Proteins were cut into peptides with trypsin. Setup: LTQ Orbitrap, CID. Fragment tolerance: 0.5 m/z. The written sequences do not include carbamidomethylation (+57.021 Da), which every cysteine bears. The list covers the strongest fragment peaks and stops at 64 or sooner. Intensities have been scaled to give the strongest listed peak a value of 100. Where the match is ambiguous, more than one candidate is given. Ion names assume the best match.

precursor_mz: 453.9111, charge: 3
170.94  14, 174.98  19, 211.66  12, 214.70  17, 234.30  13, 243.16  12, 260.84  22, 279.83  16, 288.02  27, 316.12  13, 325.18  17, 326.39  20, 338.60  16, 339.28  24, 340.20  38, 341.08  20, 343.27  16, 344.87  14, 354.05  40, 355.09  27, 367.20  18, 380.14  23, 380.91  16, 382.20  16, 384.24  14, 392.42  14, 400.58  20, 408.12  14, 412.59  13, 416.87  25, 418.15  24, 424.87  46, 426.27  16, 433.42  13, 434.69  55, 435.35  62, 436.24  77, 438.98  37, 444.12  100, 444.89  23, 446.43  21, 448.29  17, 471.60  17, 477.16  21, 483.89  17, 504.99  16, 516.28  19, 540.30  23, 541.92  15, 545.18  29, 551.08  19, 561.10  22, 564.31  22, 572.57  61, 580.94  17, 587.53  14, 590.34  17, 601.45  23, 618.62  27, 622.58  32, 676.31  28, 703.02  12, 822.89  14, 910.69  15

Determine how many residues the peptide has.
12 residues.

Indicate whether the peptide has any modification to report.
The answer is no.

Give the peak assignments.
174.98 -> y1 +R, 279.83 -> y4^2 +LNR, 572.57 -> y9^2, 601.45 -> y10^2 +G, 435.35 -> y11^3 +T, 590.34 -> b6, 540.30 -> y4-H2O, 444.12 -> b5-NH3

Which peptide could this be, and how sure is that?
GTGNMELVLNRR [0.98]

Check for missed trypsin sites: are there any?
1: after R11.

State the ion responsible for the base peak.
The peak at m/z 444.12 is assigned to b5-NH3, which represents the first 5 residues (GTGNM), charge 1+ after loss of ammonia.

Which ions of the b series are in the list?
b6.